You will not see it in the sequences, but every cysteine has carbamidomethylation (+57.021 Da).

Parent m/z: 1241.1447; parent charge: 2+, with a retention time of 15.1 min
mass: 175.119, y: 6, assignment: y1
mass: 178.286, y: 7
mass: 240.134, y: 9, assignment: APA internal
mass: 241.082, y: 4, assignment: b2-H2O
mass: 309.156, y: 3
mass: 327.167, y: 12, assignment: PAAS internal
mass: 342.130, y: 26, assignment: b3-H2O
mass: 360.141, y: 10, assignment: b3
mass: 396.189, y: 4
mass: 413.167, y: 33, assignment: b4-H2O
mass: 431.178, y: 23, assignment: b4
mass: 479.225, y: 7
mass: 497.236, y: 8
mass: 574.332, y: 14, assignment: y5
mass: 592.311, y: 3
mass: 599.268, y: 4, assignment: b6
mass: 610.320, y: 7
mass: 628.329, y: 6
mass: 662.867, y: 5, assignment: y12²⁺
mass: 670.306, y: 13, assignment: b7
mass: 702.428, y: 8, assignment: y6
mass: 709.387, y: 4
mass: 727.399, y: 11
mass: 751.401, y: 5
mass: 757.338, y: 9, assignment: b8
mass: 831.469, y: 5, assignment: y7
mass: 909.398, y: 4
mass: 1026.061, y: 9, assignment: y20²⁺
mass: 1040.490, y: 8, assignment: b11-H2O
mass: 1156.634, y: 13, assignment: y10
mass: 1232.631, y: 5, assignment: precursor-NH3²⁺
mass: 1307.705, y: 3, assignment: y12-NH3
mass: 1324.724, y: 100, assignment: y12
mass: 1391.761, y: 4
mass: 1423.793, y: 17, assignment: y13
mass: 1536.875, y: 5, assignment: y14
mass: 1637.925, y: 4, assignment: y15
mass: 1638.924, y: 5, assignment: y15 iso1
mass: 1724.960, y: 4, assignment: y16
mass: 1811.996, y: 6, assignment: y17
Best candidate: (ac)-SETAPAASSTLVPAPVEEKPSSKR
Match probability: 0.99
Monoisotopic mass: 2480.2758 Da; Error: -0.4 ppm; Bond coverage: 14 of 23; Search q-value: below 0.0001; Protein: H1.6 linker histone, cluster member (H1f6, I7HFT9); Measured neutral mass: 2480.275 Da; Residues the ladder does not order: S1-T3, P5-A6, P13-A14, P15-E17, P20-K23

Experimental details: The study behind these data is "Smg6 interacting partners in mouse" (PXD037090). The biological source of the sample is Mus musculus. Adult mouse testis lysate in nondenaturing buffer; IP with anti-SMG6, anti-SMG7 or rabbit IgG on Dynabeads Protein G; washed; nanoLC (C18, 30 min gradient) Orbitrap MS with HCD data-dependent acquisition. Sample conditions: material: chromatoid body from testis; genotype: control (Smg6 floxed, Ngn3-Cre negative); extract: DDX4 immunoprecipitation (chromatoid body isolation). Digestion protease: trypsin. Instrument: LTQ Orbitrap Elite (fragmentation by HCD).